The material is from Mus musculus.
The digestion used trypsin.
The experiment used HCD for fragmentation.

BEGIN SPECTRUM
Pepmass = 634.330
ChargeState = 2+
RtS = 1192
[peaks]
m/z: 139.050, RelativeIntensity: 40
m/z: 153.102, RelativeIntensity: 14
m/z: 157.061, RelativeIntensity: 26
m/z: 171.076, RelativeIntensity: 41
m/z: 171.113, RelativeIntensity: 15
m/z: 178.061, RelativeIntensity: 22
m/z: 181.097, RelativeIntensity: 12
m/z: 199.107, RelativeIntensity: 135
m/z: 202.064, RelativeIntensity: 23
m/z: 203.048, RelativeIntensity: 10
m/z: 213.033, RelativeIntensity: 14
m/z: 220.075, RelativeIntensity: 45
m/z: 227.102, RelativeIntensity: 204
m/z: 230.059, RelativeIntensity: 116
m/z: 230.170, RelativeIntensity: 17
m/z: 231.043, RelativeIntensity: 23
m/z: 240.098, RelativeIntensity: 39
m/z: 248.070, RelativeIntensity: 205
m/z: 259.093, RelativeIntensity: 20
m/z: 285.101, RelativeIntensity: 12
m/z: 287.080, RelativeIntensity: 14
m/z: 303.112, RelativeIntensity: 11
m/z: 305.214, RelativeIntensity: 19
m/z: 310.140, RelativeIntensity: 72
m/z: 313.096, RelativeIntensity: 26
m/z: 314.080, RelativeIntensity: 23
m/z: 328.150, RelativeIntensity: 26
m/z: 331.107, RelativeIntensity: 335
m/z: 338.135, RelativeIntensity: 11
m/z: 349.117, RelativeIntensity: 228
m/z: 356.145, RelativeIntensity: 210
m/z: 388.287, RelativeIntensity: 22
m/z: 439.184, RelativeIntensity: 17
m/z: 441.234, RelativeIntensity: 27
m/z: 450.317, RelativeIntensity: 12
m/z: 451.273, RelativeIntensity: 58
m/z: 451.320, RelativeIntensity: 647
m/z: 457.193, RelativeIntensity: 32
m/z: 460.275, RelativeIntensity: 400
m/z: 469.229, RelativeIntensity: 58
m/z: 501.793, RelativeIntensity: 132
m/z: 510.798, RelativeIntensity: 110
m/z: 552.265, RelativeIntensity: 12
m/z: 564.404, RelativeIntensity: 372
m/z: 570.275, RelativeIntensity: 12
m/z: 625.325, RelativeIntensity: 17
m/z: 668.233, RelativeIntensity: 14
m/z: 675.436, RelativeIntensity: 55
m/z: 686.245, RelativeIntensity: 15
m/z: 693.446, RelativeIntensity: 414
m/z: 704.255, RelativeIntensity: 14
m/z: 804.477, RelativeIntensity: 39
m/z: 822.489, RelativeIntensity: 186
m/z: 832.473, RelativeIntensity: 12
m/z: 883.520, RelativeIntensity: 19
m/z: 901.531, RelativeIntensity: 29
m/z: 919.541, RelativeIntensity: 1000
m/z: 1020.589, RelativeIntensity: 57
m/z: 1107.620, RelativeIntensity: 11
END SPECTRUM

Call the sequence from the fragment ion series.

Precursor m/z = 634.330, charge = 2+, neutral mass = 1266.645 Da.

In the y series, reading runs from the C-terminus and begins at water plus a proton (19.018):
y1 451.320: +432.302 = K(+304.21)
y2 564.404: +113.084 = L/I
y3 693.446: +129.042 = E
y4 822.489: +129.043 = E
y5 919.541: +97.052 = P
y6 1020.589: +101.048 = T
y7 1107.620: +87.031 = S
From the final y ion to the whole peptide (MH+): 160.03 = C(+57.02)

b ions read from the N-terminal end; the starting point is a proton (1.007):
b2 248.070: +247.063 = perhaps C(+57.02) + S (order unknown)
b3 349.117: +101.047 = T
b ion 704.255: +355.138 = an unread stretch
Remainder from the last b ion to MH+ minus water: 545.39 = perhaps K(+304.21) + L/I (order unknown)

The matched peptide reads C(+57.02)STPEEIK(+304.21) and has a calculated mass of 1266.645 Da. The ladders do not distinguish L from I.

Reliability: 99%
Ion assignments:
* 171.113 = TP-CO internal
* 181.097 = TP-H2O internal
* 199.107 = TP internal
* 220.075 = a2
* 227.102 = PE internal
* 230.059 = b2-H2O
* 248.070 = b2
* 259.093 = EE internal
* 305.214 = cleaved tag
* 310.140 = TPE-H2O internal
* 328.150 = TPE internal
* 331.107 = b3-H2O
* 338.135 = PEE-H2O internal
* 349.117 = b3
* 356.145 = PEE internal
* 451.273 = y5-H2O++
* 451.320 = y1
* 457.193 = TPEE internal
* 460.275 = y5++
* 469.229 = PEEI internal
* 501.793 = y6-H2O++
* 510.798 = y6++
* 564.404 = y2
* 625.325 = p-H2O++
* 675.436 = y3-H2O
* 686.245 = b6-H2O
* 693.446 = y3
* 704.255 = b6
* 804.477 = y4-H2O
* 822.489 = y4
* 901.531 = y5-H2O
* 919.541 = y5
* 1020.589 = y6
* 1107.620 = y7